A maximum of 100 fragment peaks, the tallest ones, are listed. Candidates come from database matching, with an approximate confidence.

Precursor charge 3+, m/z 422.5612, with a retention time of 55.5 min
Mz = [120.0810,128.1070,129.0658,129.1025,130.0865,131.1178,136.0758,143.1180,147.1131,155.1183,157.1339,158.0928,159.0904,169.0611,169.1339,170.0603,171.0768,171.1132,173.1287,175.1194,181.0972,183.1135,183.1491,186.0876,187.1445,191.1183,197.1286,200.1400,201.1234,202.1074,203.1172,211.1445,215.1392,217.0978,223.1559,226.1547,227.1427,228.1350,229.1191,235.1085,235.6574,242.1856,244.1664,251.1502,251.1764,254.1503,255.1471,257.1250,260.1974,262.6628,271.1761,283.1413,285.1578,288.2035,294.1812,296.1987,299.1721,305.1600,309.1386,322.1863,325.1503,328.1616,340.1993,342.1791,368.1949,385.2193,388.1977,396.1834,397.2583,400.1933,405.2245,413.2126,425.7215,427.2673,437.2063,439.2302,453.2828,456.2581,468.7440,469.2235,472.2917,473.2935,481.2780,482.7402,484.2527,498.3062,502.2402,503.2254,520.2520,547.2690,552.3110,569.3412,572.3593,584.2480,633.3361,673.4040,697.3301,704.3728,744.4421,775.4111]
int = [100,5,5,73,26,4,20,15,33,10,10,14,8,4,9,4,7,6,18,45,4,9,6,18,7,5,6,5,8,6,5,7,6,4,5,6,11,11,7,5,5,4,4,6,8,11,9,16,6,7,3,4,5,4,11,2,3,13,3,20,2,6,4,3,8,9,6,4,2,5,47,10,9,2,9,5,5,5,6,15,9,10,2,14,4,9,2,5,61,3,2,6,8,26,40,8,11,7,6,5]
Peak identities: y1 at 175.1194, y2 at 322.1863, y3 at 469.2235, y4 at 584.2480, y5 at 697.3301, b2 at 242.1856, b4 at 427.2673, b5 at 498.3062, b6 at 569.3412, y1-NH3 at 158.0928, y2-NH3 at 305.1600, y3-CH4SO at 405.2245, y4-CH4SO at 520.2520, y6-CH4SO at 704.3728, y7-CH4SO at 775.4111, b5-NH3 at 481.2780, b6-NH3 at 552.3110, p(2+) at 633.3361, internal GQA at 257.1250, internal GQAA at 328.1616, internal KGQA at 385.2193, imm. F at 120.0810
Plausible peptides:
* LKGQAALDM[Oxidation]FR (firm)
Molecular formula: C55H92N16O16S; Error: +1.6 ppm; Share of listed intensity explained: 41%; Backbone bonds with an ion: 8 of 10; Protein: Lipoprotein (TDE_1190, Q73NG3); Taxon: Treponema denticola; Residues whose order the peaks leave open: L1-K2, G3-Q4

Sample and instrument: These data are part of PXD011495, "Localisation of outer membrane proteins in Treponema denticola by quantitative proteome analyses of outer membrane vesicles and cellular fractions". The analysed material came from Treponema denticola ATCC 35405. Conditions of this sample: strain: ATCC 35405. The enzyme used for digestion was trypsin. The spectra come from Q Exactive, and fragmentation was by HCD.